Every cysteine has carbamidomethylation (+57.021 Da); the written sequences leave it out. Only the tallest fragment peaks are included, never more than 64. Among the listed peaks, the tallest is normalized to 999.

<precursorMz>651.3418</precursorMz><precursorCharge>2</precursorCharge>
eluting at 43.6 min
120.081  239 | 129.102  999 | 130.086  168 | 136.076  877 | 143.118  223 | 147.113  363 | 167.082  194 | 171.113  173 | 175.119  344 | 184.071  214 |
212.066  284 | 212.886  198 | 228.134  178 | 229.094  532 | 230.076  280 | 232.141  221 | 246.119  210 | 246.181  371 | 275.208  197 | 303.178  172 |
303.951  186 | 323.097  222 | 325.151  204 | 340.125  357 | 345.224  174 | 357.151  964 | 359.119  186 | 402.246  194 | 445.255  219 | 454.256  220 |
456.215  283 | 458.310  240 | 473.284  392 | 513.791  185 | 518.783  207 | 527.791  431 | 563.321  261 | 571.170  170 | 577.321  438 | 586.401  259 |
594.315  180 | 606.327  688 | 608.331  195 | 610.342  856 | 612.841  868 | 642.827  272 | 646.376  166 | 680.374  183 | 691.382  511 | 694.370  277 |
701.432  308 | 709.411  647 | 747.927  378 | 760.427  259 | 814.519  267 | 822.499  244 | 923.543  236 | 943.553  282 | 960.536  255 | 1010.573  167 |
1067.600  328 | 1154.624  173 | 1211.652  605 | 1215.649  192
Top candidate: NDEELN[Deamidated]KLLGR [confident]
Molecular formula: C54H92N16O21 | Calculated monoisotopic mass: 1300.6623 Da | Explained intensity: 18% | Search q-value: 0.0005 | Neutral mass: 1300.669 Da
Fragment ions: 527.791 = y(9)-H2O++, 175.119 = y(1), 701.432 = y(6), 212.066 = b(2)-H2O, 943.553 = y(8), 230.076 = b(2), 642.827 = precursor-NH3++, 814.519 = y(7), 586.401 = y(5), 458.310 = y(4), 232.141 = y(2), 359.119 = b(3), 594.315 = y(10)++, 345.224 = y(3)

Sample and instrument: Sample species: Homo sapiens. Sample conditions: strain: RD cell line; EV-A71 strain H; material: cells; medium: DMEM with 2% FBS; treatment: EV-A71 infection + vehicle (PBS); dose: MOI 0.01; time: 24 h. Enzymatic digestion was performed using trypsin. Spectra were recorded on Q Exactive HF using HCD fragmentation.